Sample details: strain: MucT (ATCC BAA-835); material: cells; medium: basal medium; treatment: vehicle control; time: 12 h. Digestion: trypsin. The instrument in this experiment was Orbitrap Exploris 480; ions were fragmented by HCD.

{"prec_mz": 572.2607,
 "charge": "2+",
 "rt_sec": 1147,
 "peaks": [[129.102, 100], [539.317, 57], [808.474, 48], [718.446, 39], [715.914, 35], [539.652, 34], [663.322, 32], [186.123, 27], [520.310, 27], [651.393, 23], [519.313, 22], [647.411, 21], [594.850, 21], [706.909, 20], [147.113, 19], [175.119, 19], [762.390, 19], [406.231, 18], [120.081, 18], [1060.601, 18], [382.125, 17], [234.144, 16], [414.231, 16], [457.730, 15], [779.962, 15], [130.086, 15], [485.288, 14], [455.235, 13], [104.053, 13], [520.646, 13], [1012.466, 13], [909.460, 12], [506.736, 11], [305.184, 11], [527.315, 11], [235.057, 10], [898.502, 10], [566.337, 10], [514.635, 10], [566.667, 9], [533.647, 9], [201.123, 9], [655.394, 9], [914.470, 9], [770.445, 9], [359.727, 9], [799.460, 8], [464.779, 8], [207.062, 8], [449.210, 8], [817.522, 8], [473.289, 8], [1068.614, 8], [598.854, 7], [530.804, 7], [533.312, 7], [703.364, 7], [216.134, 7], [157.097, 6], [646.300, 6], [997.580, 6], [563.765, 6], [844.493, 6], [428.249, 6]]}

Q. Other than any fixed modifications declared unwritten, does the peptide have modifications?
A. No, nothing to report.

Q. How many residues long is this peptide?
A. Residue count: 9.

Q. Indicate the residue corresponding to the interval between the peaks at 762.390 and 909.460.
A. Subtraction gives 147.070, which matches the residue mass of phenylalanine (F) (147.068).

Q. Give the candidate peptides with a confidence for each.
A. MCFVNKMDR
Confidence in the match: 0.99

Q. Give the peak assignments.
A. 663.322: y5, 175.119: y1, 762.390: y6, 120.081: immonium F, 382.125: b3, 455.235: y7++, 104.053: immonium M, 1012.466: y8, 909.460: y7, 506.736: y8++, 235.057: b2, 207.062: a2, 646.300: y5-NH3
Likely interfering peptide: VGKELKDQVAKLTASK, 3+, precursor 572.34. Ions: 147.113: y1, 157.097: b2, 234.144: y2, 305.184: y3, 406.231: y4, 414.231: b4, 519.313: y5, 527.315: b5, 647.411: y6, 718.446: y7, 770.445: b7, 898.502: b8, 1060.601: y10